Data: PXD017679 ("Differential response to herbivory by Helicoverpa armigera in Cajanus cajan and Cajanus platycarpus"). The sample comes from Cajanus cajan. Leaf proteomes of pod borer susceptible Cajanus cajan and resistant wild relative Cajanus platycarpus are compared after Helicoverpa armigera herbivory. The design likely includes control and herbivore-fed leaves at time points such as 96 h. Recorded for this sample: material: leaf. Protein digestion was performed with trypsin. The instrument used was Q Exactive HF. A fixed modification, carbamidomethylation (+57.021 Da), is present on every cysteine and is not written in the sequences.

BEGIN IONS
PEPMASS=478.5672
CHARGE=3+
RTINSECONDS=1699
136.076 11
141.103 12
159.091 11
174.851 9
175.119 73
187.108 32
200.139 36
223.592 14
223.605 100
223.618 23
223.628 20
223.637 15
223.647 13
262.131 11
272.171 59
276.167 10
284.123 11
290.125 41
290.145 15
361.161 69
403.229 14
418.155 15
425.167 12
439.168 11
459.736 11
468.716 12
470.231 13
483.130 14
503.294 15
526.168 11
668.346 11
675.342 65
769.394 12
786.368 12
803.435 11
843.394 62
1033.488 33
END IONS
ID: VSDVDDKGDNLTR
Probability: 99%
Modifications: none; Molecular formula: C57H96N18O25; Theoretical neutral mass: 1432.6794 Da; Error: +0.3 ppm; Bonds covered: 8 of 12; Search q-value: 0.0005; Protein match: Neurobeachin-like protein 2 (KK1_018859, A0A151TB46); Residues: 1545-1557; Neutral mass: 1432.680 Da; Residues whose order the peaks leave open: V1-S2, D3-V4, G8-D9, N10-L11
Annotation:
ion	m/z
y_1	175.119
b_2	187.108
y_2	276.167
b_3-H2O	284.123
y_8++	459.736
y_4	503.294
y_6	675.342
y_7	803.435
y_9	1033.488